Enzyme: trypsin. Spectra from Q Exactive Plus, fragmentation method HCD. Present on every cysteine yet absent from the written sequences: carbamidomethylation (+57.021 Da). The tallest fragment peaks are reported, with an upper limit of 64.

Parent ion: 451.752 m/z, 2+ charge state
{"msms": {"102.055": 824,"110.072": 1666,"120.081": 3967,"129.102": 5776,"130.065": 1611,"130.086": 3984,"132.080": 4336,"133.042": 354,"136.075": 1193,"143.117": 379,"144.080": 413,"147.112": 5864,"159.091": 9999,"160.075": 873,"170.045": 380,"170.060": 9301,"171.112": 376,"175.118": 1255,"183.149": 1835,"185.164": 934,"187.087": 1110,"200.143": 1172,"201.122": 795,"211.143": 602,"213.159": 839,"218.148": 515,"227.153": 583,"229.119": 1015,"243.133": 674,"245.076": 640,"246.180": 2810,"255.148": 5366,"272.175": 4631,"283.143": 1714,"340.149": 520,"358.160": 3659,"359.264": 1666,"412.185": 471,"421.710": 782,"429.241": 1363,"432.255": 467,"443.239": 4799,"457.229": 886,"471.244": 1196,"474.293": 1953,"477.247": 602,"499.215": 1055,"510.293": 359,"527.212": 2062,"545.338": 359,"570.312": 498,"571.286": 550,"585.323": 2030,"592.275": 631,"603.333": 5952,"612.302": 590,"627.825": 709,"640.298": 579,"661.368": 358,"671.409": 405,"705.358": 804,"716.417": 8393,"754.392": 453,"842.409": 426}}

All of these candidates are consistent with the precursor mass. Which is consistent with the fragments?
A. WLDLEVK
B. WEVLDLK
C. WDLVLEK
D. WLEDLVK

The answer is WLEDLVK, option D. Matched b and y ions stand at 4 for A, 2 for B, 2 for C and 6 for D.

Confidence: 0.99
Fragment assignments: 102.055 immonium E | 129.102 y1-H2O | 130.086 y1-NH3 | 147.112 y1 | 159.091 immonium W | 185.164 internal LV-CO | 201.122 internal DL-CO | 213.159 internal LV | 229.119 internal DL | 243.133 internal LE | 245.076 internal ED | 246.180 y2 | 272.175 a2 | 340.149 internal LED-H2O | 358.160 internal LED | 359.264 y3 | 443.239 precursor-NH3²⁺ | 457.229 internal EDLV | 471.244 internal LEDL | 474.293 y4 | 585.323 y5-H2O | 603.333 y5 | 716.417 y6